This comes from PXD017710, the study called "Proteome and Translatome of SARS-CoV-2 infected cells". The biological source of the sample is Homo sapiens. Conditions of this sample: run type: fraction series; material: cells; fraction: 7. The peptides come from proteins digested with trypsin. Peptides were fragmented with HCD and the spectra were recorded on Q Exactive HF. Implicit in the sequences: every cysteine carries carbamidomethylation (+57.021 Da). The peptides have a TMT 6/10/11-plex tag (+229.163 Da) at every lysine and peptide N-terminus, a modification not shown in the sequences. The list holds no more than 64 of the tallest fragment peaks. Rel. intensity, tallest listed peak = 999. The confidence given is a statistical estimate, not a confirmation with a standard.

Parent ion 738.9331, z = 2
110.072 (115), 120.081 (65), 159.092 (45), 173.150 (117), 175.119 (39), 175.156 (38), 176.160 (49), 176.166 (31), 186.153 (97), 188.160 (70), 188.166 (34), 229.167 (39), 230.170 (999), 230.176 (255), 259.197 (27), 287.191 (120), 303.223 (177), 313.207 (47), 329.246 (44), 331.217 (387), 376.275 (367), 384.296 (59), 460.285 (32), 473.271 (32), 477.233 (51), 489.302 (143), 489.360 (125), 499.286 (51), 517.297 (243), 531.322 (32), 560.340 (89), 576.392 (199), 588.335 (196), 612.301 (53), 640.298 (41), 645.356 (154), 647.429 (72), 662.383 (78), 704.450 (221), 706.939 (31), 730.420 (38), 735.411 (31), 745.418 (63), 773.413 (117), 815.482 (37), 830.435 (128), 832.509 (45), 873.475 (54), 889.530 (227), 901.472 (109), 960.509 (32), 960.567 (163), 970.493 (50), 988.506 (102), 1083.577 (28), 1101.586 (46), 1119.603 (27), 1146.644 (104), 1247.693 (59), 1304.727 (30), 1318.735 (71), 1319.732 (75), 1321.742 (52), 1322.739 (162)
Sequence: TWAGQGASLK - confident
Theoretical neutral mass: 1475.8502 Da
Intensity explained: 70%
Interpreted peaks: [(159.092, "immonium W"), (230.170, "tag ion"), (303.223, "a1"), (331.217, "b1"), (376.275, "y1"), (489.302, "a2"), (489.360, "y2"), (499.286, "b2-H2O"), (517.297, "b2"), (560.340, "a3"), (576.392, "y3"), (588.335, "b3"), (645.356, "b4"), (647.429, "y4"), (704.450, "y5"), (730.420, "parent-NH3(2+)"), (745.418, "a5"), (773.413, "b5"), (815.482, "y6-NH3"), (830.435, "b6"), (832.509, "y6"), (873.475, "a7"), (889.530, "y7"), (901.472, "b7"), (960.509, "a8"), (960.567, "y8"), (970.493, "b8-H2O"), (988.506, "b8"), (1083.577, "b9-H2O"), (1101.586, "b9"), (1146.644, "y9")]